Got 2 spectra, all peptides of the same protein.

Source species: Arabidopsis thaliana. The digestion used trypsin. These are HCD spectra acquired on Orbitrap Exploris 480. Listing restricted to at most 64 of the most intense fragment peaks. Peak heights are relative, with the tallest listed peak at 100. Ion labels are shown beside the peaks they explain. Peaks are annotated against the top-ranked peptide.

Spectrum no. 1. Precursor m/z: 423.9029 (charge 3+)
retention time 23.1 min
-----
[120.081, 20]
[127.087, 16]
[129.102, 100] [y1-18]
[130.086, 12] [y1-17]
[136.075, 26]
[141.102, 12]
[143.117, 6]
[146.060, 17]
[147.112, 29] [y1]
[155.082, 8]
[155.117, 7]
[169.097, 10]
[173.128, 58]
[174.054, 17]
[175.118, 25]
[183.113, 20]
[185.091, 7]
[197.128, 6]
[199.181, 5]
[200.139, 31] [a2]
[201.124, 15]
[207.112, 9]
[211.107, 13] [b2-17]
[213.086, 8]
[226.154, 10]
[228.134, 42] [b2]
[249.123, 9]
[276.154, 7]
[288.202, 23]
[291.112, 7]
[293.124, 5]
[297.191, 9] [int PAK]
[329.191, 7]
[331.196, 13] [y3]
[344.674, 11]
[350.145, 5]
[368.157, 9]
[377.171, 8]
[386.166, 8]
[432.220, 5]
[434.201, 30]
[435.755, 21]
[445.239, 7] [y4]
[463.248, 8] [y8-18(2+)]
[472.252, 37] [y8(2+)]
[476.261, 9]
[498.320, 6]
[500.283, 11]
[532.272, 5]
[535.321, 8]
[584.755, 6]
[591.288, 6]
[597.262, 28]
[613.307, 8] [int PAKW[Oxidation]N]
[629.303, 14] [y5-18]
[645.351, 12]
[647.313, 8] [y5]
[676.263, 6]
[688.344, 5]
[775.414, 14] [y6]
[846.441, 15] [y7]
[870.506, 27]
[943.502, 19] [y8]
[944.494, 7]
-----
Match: VQVPAKW[Oxidation]NPSK
Confidence in the match: very likely
Next best: none close

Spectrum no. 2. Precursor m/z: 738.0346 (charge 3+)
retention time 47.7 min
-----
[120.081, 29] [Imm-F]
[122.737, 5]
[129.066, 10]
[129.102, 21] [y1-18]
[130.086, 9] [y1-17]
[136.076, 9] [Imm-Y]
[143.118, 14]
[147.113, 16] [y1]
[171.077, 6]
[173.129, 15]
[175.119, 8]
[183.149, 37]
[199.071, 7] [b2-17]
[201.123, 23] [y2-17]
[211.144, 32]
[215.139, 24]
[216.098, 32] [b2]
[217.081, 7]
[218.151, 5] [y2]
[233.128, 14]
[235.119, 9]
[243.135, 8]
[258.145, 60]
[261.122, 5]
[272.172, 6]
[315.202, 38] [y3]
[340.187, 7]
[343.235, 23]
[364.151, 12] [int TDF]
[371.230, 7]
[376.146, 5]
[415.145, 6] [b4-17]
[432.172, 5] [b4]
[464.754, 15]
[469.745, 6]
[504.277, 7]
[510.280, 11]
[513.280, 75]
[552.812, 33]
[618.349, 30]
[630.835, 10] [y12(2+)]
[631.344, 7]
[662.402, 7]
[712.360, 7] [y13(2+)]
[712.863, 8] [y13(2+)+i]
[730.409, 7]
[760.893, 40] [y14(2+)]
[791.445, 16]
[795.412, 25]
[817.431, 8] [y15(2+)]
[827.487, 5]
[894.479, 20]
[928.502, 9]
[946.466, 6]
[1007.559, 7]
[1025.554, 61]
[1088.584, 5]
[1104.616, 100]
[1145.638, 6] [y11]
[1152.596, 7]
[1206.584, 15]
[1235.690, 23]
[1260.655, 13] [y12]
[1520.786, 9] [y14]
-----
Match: TNTDFLPYN[Deamidated]GDGFKVQVPAK
Confidence in the match: near certain
Next best: none close

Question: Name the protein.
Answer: Oxygen-evolving enhancer protein 2-1, chloroplastic (PSBP1, Q42029).

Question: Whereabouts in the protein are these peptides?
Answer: TNTDFLPYNGDGFKVQVPAK (91-110), VQVPAKWNPSK (105-115).

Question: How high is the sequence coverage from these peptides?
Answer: The sequence coverage is 25 of 263 residues, equal to 10%.